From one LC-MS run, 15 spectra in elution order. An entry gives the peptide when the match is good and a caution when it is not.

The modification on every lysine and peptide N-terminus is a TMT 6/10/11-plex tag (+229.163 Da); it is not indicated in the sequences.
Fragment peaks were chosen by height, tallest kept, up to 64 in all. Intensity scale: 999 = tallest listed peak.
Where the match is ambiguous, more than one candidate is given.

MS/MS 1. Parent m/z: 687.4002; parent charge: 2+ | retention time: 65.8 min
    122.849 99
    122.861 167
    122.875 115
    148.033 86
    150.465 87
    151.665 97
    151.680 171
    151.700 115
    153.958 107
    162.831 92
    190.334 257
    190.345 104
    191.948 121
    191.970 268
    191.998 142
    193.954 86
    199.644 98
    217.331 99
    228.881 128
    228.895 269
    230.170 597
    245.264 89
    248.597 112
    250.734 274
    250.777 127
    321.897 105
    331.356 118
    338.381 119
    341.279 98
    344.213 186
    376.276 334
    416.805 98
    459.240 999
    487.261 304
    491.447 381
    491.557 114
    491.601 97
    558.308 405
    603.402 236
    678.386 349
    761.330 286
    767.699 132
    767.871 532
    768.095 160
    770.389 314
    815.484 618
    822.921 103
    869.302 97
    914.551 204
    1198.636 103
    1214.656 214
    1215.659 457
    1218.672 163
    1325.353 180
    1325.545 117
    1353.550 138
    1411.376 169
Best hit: NDVPDNLK selected as M+1 (prob. 0.98)
Assigned peaks: 459.240 -> b2+ | 815.484 -> y5+ | 230.170 -> whole tag | 558.308 -> b3+ | 678.386 -> precursor-NH3++ | 376.276 -> y1+ | 770.389 -> b5+ | 603.402 -> y3+ | 914.551 -> y6+ | 344.213 -> b1+

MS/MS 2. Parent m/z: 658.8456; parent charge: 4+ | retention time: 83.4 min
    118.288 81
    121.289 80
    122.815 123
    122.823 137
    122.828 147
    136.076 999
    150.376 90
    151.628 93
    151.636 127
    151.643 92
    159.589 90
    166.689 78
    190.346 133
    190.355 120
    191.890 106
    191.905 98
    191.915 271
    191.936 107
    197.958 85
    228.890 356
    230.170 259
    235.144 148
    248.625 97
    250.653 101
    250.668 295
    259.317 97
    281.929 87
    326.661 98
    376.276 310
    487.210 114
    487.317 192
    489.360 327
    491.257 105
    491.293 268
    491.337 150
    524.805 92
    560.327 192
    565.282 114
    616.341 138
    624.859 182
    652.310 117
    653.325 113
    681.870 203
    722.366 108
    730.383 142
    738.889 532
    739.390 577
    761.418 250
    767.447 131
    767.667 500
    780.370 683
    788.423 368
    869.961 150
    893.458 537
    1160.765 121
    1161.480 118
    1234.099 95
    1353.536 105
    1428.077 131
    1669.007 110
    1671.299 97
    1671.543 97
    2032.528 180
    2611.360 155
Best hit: GYDSAGIYVNDQAGHDHLIK selected as M+1 (prob. 0.99)
Assigned peaks: 136.076 -> Imm-Y | 780.370 -> b6+ | 739.390 -> y11++ 13C | 893.458 -> b7+ | 738.889 -> y11++ | 788.423 -> y12++ | 489.360 -> y2+ | 376.276 -> y1+ | 230.170 -> whole tag | 681.870 -> y10++ | 560.327 -> y8++ | 869.961 -> y13++ | 730.383 -> y11-NH3++ | 652.310 -> b4+ | 565.282 -> b3+ | 524.805 -> y7++

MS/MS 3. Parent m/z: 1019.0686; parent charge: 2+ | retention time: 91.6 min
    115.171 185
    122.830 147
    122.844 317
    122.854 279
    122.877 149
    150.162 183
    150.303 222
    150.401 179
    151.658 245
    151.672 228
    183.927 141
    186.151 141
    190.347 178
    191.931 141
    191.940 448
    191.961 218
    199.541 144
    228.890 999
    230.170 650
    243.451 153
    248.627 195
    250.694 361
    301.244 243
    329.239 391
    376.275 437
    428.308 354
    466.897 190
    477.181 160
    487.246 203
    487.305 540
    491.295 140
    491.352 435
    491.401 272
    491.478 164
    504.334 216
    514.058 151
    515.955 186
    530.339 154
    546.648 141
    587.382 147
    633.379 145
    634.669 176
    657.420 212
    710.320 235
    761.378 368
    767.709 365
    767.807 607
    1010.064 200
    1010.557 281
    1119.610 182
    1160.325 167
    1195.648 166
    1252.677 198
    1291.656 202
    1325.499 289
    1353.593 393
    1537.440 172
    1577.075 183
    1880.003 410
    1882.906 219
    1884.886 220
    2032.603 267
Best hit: VVGTAQGNYTALQ(+0.98)QK (prob. 0.98)
Assigned peaks: 230.170 -> whole tag | 487.305 -> y2-NH3+ | 376.275 -> y1+ | 329.239 -> b1+ | 428.308 -> b2+ | 1010.557 -> precursor-NH3++ | 301.244 -> a1+ | 504.334 -> y2+ | 657.420 -> b5+ | 1010.064 -> precursor-H2O++ | 1252.677 -> y9+ | 1119.610 -> b9+ | 1195.648 -> y8+ | 633.379 -> y3+

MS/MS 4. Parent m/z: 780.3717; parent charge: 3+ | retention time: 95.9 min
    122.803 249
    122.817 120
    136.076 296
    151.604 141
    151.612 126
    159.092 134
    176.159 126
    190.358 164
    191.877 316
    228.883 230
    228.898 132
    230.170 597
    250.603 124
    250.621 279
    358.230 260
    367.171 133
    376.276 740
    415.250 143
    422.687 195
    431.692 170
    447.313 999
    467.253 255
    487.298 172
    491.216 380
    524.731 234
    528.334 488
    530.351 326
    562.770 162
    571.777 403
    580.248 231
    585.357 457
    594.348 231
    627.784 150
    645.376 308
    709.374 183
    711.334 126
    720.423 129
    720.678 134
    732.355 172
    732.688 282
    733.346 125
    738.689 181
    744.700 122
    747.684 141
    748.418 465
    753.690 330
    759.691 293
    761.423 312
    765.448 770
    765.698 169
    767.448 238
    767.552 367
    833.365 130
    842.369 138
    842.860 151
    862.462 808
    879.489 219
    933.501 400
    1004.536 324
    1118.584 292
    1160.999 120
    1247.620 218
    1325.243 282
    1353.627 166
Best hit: QGIGYNAATGEWEDM(+15.99)AK with an aluminium ion in place of three protons (+23.958 Da) (unlocalised) (prob. 0.90)
Assigned peaks: 447.313 -> y2+ | 862.462 -> b6+ | 376.276 -> y1+ | 230.170 -> whole tag | 528.334 -> b3+ | 748.418 -> b5+ | 585.357 -> b4+ | 933.501 -> b7+ | 530.351 -> y3-CH4SO+ | 1004.536 -> b8+ | 136.076 -> Imm-Y | 358.230 -> b1+ | 524.731 -> y6++ | 594.348 -> y3+ | 580.248 -> y7-H2O++ | 422.687 -> y5-H2O++ | 431.692 -> y5++ | 415.250 -> b2+ | 159.092 -> Imm-W | 367.171 -> y4++ | 720.423 -> a5+

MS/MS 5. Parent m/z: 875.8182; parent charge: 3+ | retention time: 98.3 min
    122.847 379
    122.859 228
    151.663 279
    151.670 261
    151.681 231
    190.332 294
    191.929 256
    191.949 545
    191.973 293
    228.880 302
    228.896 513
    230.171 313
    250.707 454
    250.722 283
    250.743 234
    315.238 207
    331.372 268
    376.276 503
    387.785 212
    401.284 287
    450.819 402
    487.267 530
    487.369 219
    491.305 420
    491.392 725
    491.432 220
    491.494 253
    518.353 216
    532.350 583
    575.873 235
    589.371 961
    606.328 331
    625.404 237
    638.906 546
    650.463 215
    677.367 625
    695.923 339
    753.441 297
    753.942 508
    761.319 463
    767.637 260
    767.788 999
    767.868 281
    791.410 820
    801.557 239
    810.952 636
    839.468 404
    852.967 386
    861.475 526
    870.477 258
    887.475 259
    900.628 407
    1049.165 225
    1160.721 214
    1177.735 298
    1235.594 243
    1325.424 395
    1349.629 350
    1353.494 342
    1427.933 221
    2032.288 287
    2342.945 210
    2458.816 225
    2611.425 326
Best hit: KTIVYNVNDDTLNADDK (prob. 0.99)
Assigned peaks: 589.371 -> b6++ | 791.410 -> y5+ | 810.952 -> b10++ | 677.367 -> y4+ | 532.350 -> b5++ | 638.906 -> b7++ | 861.475 -> b11++ | 753.942 -> b9++ 13C | 376.276 -> y1+ | 491.305 -> y2+ | 900.628 -> b4+ | 450.819 -> b4++ | 852.967 -> b11-NH3++ | 1349.629 -> y10+ | 695.923 -> b8++ | 606.328 -> y3+ | 230.171 -> whole tag | 1177.735 -> b6+ | 753.441 -> b9++ | 401.284 -> b3++ | 887.475 -> y6-NH3+ | 1235.594 -> y9+ | 801.557 -> b3+

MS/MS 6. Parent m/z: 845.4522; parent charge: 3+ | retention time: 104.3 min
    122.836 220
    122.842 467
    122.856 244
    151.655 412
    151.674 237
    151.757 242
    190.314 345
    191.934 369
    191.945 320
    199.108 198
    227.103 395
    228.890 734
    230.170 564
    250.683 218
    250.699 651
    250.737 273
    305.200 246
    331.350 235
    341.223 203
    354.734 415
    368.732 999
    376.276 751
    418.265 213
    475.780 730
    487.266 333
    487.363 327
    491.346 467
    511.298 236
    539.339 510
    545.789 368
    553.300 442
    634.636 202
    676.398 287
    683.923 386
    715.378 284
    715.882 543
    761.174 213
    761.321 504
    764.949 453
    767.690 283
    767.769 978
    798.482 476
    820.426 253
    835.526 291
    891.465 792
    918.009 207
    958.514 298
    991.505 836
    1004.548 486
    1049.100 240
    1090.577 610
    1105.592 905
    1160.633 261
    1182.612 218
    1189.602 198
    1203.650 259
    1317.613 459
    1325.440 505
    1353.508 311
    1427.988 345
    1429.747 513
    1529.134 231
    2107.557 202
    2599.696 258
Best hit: LESSSSALTPEIVGEEHYK (prob. 0.99)
Assigned peaks: 1105.592 -> b9+ | 991.505 -> y6+ | 891.465 -> b7+ | 376.276 -> y1+ | 1090.577 -> y7+ | 230.170 -> whole tag | 1429.747 -> y10+ | 539.339 -> y2+ | 1004.548 -> b8+ | 545.789 -> y7++ | 676.398 -> y3+ | 715.378 -> y10++ | 1203.650 -> y8+ | 820.426 -> b6+

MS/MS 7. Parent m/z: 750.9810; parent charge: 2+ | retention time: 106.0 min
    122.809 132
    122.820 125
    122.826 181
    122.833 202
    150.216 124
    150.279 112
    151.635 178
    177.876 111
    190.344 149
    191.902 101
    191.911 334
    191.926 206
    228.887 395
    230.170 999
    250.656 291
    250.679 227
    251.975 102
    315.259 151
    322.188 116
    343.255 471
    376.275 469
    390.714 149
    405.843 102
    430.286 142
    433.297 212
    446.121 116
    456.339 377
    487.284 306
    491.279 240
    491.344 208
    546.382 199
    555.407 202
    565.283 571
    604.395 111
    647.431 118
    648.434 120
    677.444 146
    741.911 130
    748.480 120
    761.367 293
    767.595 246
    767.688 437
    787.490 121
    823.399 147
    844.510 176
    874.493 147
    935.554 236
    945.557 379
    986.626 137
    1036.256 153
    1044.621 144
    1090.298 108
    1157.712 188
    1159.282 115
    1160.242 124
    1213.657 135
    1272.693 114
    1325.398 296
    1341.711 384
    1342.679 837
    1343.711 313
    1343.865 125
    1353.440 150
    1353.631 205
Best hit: IIVTGPSGIGK selected as M+1 (prob. 0.99)
Assigned peaks: 230.170 -> whole tag | 343.255 -> b1+ | 376.275 -> y1+ | 945.557 -> y8+ | 456.339 -> b2+ | 433.297 -> y2+ | 555.407 -> b3+ | 546.382 -> y3+ | 1157.712 -> y10+ | 844.510 -> y7+ | 315.259 -> a1+ | 1044.621 -> y9+ | 787.490 -> y6+

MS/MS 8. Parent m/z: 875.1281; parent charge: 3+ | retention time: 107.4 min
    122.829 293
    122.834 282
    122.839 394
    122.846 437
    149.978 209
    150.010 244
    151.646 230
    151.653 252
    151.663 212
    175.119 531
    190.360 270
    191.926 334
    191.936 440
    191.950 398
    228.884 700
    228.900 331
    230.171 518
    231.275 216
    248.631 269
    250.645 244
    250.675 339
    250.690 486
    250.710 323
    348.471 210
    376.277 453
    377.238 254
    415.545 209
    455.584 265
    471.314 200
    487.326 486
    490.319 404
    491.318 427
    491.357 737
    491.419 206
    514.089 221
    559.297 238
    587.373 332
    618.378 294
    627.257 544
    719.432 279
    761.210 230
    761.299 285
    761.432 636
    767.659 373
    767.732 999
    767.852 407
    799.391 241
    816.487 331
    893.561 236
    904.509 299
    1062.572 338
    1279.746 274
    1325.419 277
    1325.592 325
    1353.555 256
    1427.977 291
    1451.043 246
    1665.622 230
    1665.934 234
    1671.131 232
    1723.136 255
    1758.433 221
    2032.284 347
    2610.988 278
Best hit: FPITQN(+0.98)GETTELSAGQTQNK (prob. 0.90)
Assigned peaks: 230.171 -> whole tag | 376.277 -> y1+ | 490.319 -> y2+ | 1062.572 -> y8+ | 587.373 -> b3+ | 816.487 -> b5+ | 904.509 -> y6+ | 618.378 -> y3+ | 719.432 -> y4+ | 377.238 -> b1+

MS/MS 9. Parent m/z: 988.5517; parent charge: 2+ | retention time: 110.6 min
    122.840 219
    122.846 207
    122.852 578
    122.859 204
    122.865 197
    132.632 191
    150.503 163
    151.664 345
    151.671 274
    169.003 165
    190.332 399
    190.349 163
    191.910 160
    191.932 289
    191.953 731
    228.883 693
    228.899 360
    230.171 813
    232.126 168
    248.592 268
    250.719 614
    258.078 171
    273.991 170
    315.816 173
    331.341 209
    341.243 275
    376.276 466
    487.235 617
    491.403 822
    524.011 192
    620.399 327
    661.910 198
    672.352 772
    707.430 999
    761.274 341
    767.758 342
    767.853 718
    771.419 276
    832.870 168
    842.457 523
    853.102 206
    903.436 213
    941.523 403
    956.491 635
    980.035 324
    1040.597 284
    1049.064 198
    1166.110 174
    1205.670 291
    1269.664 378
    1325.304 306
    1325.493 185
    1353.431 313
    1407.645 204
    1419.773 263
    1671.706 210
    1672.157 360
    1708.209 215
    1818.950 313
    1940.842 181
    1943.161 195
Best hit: GGNVN(+0.98)VAVVNDSPFK (prob. 0.90); GGN(+0.98)VNVAVVNDSPFK (prob. 0.10)
Positional isomers that this scan does not fully resolve.
Assigned peaks, assuming the first: 707.430 -> y4+ | 230.171 -> whole tag | 672.352 -> b5+ | 842.457 -> b7+ | 376.276 -> y1+ | 941.523 -> b8+ | 1269.664 -> b11+ | 620.399 -> y3+ | 980.035 -> precursor-NH3++ | 1205.670 -> y9+ | 1040.597 -> b9+ | 771.419 -> b6+ | 1419.773 -> y11+

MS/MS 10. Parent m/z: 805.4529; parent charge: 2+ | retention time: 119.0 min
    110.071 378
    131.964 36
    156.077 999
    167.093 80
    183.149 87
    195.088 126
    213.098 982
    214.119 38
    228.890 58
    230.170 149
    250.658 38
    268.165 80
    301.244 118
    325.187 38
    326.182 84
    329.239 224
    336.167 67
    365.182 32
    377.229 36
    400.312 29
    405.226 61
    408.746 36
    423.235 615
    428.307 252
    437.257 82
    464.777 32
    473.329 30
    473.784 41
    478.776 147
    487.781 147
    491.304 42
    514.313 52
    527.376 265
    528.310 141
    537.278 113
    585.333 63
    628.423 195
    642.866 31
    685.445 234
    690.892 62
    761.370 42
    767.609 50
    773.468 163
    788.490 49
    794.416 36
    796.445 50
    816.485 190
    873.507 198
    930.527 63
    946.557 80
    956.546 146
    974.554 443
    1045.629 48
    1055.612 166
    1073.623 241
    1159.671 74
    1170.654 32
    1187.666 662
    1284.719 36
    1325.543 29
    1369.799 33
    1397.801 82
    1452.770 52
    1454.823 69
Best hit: VVVTGMGTVNPLGH (prob. 0.99)
Assigned peaks: 156.077 -> y1+ | 213.098 -> y2+ | 1187.666 -> b10+ | 423.235 -> y4+ | 974.554 -> b8+ | 110.071 -> Imm-H | 527.376 -> b3+ | 428.307 -> b2+ | 1073.623 -> b9+ | 685.445 -> b5+ | 329.239 -> b1+ | 873.507 -> b7+ | 628.423 -> b4+ | 816.485 -> b6+ | 1055.612 -> b9-H2O+ | 230.170 -> whole tag | 956.546 -> b8-H2O+ | 195.088 -> y2-H2O+ | 301.244 -> a1+ | 537.278 -> y5+ | 326.182 -> y3+ | 1397.801 -> b12+ | 268.165 -> internal-PLG | 946.557 -> a8+ | 1159.671 -> a10+ | 1454.823 -> b13+ | 405.226 -> y4-H2O+ | 796.445 -> precursor-H2O++ | 788.490 -> a6+ | 1045.629 -> a9+ | 325.187 -> internal-NPL | 214.119 -> internal-VN | 1284.719 -> b11+ | 794.416 -> y8+ | 1369.799 -> a12+ | 400.312 -> a2+

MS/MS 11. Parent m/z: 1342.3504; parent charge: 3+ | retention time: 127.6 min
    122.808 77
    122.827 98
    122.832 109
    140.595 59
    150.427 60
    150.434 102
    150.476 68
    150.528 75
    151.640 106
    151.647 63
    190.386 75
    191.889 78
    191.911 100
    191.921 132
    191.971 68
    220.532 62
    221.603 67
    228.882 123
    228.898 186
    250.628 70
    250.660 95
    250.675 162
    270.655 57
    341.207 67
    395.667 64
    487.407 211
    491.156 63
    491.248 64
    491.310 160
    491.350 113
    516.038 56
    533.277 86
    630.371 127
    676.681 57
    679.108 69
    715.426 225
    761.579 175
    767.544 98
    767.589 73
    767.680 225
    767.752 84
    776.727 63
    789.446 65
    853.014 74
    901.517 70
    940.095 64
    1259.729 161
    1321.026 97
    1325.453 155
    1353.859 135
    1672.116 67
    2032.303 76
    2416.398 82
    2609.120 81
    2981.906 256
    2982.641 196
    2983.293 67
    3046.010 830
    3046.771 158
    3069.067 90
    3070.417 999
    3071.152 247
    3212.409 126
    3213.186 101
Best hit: STDIAAITEAGEDLSSGEVM(+15.99)QEDGLPNDEAKK selected as M+1 (prob. 0.60)
Assigned peaks: 715.426 -> y9++ | 1259.729 -> y7+ | 630.371 -> y7++ | 533.277 -> b3+ | 901.517 -> b7+

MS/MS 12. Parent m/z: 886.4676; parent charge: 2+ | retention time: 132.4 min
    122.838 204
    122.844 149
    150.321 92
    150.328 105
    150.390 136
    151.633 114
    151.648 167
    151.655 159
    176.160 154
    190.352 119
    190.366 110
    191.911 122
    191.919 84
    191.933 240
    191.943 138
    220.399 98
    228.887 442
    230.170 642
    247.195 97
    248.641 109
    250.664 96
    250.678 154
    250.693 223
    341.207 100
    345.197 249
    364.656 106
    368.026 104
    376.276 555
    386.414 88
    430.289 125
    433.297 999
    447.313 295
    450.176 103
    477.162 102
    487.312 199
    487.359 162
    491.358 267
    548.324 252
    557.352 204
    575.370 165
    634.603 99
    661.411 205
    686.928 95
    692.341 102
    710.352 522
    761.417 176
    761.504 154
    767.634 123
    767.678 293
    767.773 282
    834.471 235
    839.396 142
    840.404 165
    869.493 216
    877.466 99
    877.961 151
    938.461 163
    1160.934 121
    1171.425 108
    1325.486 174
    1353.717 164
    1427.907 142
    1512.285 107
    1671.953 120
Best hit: DIVEEVMQQAK plus an aluminium ion in place of three protons (+23.958 Da), site not determined (prob. 0.90)
Assigned peaks: 230.170 -> whole tag | 376.276 -> y1+ | 710.352 -> b4+ | 447.313 -> y2+ | 345.197 -> b1+ | 834.471 -> y5+ | 557.352 -> b3+ | 575.370 -> y3+ | 938.461 -> b6+ | 877.961 -> precursor-NH3++ | 839.396 -> b5+ | 430.289 -> a2+ | 692.341 -> b4-H2O+ | 877.466 -> precursor-H2O++

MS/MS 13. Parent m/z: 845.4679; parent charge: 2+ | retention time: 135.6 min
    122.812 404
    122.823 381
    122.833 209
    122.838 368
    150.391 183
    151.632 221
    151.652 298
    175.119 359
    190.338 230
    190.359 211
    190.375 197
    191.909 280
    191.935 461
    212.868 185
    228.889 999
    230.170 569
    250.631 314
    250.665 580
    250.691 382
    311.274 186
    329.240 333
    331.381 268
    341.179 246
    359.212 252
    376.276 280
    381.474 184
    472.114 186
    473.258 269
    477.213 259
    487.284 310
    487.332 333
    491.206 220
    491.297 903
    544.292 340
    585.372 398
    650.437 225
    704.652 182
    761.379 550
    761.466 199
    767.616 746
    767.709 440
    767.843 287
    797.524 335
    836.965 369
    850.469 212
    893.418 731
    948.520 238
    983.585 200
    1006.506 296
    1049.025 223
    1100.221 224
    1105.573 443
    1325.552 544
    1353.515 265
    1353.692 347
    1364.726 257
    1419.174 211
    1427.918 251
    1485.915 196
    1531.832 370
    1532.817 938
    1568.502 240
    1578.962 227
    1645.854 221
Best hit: Q(+0.98)NAYADIVPLLSR (prob. 0.80); QN(+0.98)AYADIVPLLSR (prob. 0.10)
Positional isomers that this scan does not fully resolve.
Assigned peaks, assuming the first: 893.418 -> b6+ | 230.170 -> whole tag | 1105.573 -> b8+ | 585.372 -> y5+ | 836.965 -> precursor-NH3++ | 175.119 -> y1+ | 544.292 -> b3+ | 797.524 -> y7+ | 1006.506 -> b7+ | 473.258 -> b2+ | 359.212 -> b1+ | 983.585 -> y9+

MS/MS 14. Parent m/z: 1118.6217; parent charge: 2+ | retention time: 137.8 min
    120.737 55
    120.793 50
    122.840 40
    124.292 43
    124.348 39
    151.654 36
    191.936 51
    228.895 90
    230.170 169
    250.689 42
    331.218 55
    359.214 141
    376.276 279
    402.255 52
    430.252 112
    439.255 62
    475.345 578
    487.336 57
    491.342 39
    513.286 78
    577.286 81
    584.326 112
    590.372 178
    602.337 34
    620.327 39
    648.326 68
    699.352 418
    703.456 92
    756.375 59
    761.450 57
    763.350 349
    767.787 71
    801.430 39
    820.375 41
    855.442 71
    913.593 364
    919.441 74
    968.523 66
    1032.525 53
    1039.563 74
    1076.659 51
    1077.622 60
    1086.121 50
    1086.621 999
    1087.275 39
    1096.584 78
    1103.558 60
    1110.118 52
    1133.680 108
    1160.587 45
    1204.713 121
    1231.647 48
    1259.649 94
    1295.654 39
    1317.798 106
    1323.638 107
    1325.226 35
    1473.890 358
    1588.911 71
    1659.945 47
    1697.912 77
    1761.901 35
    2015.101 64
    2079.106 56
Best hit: EAM(+15.99)AN(+0.98)GVLAGYPLIDVK (prob. 0.99)
Assigned peaks: 1086.621 -> precursor-CH4SO++ | 475.345 -> y2+ | 699.352 -> b5-CH4SO+ | 913.593 -> y6+ | 1473.890 -> y12+ | 763.350 -> b5+ | 376.276 -> y1+ | 590.372 -> y3+ | 230.170 -> whole tag | 359.214 -> b1+ | 1204.713 -> y9+ | 430.252 -> b2+ | 584.326 -> b4-CH4SO+ | 1133.680 -> y8+ | 1323.638 -> b11+ | 1317.798 -> y10+ | 1259.649 -> b11-CH4SO+ | 703.456 -> y4+ | 577.286 -> b3+ | 1096.584 -> b10-CH4SO+ | 513.286 -> b3-CH4SO+ | 919.441 -> b7+ | 1039.563 -> b9-CH4SO+ | 855.442 -> b7-CH4SO+ | 1588.911 -> y13+ | 648.326 -> b4+ | 968.523 -> b8-CH4SO+ | 439.255 -> internal-PLID | 1103.558 -> b9+ | 756.375 -> b6-CH4SO+ | 331.218 -> a1+ | 1032.525 -> b8+ | 1110.118 -> precursor-NH3++ | 402.255 -> a2+ | 1076.659 -> y7+ | 1659.945 -> y14+ | 1160.587 -> b10+ | 820.375 -> b6+ | 620.327 -> a4+ | 1295.654 -> a11+ | 1761.901 -> b15+

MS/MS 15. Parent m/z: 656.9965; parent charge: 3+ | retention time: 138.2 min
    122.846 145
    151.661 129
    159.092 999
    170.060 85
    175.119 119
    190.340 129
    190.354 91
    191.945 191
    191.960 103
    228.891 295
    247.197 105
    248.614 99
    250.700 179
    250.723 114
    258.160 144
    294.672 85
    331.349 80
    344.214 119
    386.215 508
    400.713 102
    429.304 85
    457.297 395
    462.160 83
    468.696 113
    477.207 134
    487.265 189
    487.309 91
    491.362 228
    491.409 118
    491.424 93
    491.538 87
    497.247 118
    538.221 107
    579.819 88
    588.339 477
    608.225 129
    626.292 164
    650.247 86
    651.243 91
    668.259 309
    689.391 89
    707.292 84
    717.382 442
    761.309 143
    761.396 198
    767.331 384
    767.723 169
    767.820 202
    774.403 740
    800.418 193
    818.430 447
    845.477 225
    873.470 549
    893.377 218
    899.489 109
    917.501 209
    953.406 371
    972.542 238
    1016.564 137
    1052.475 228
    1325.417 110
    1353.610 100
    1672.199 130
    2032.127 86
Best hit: NLMETVVWVEEPNR with an aluminium ion in place of three protons (+23.958 Da); the site is not settled (prob. 0.90)
Assigned peaks: 159.092 -> Imm-W | 386.215 -> y3+ | 588.339 -> b3+ | 818.430 -> b5+ | 717.382 -> b4+ | 457.297 -> b2+ | 767.331 -> y6+ | 953.406 -> y7+ | 668.259 -> y5+ | 1052.475 -> y8+ | 917.501 -> b6+ | 800.418 -> b5-H2O+ | 1016.564 -> b7+ | 477.207 -> y7++ | 344.214 -> b1+ | 175.119 -> y1+ | 497.247 -> y4-H2O+ | 468.696 -> y7-NH3++ | 899.489 -> b6-H2O+ | 538.221 -> internal-VWVE(+23.96) | 689.391 -> a4+ | 650.247 -> y5-H2O+ | 429.304 -> a2+

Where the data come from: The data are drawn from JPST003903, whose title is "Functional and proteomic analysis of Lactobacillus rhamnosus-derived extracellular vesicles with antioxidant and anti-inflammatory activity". The sample was obtained from Lacticaseibacillus rhamnosus. Conditions of this sample: strain: BS-Pro-8 (KCTC 15876BP); material: bacterial vesicles (extracellular vesicles and cell-derived vesicles, pooled); method: TMT 6-plex, nano-LC C18, Orbitrap Exploris 480; tmt channels: extracellular vesicles and cell-derived vesicles. The enzyme used for digestion was trypsin. How were the ions fragmented? By HCD.